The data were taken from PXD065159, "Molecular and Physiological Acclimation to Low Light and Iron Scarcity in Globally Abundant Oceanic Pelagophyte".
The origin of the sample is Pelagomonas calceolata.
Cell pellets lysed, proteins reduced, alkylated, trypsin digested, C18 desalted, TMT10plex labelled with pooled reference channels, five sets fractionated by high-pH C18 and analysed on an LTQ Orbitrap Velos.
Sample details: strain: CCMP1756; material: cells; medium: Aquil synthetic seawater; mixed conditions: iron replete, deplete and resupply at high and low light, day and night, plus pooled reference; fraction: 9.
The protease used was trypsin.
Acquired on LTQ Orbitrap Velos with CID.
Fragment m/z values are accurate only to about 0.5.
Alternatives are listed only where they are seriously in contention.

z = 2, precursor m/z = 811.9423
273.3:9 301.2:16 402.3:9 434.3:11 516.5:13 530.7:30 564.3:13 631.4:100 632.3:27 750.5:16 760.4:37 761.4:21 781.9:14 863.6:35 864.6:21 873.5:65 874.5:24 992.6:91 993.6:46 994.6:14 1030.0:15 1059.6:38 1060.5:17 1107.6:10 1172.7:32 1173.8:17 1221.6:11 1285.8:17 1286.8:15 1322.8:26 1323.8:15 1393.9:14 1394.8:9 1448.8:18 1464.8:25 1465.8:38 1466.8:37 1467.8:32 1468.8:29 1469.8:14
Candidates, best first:
1. (+229.16)-ATNDELWLLYR, firm
Monoisotopic mass: 1621.8667 Da; Precursor mass error: +2.1 ppm; Backbone bonds with an ion: 10 of 10; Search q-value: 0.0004; Protein: SRP9 domain-containing protein (PECAL_4P26990, A0A8J2X033); Location: 43-53; Organism: Pelagomonas calceolata; Stretches of unproven order: none
Annotation: 273.3 a1; 301.2 b1; 402.3 b2; 434.3 y3-NH3; 516.5 b3; 564.3 y4; 631.4 b4; 632.3 b4 isotope; 750.5 y5; 760.4 b5; 761.4 b5 isotope; 863.6 y6; 864.6 y6 isotope; 873.5 b6; 874.5 b6 isotope; 992.6 y7; 993.6 y7 isotope; 1059.6 b7; 1060.5 b7 isotope; 1107.6 y8; 1172.7 b8; 1173.8 b8 isotope; 1221.6 y9; 1285.8 b9; 1286.8 b9 isotope; 1322.8 y10; 1323.8 y10 isotope; 1448.8 b10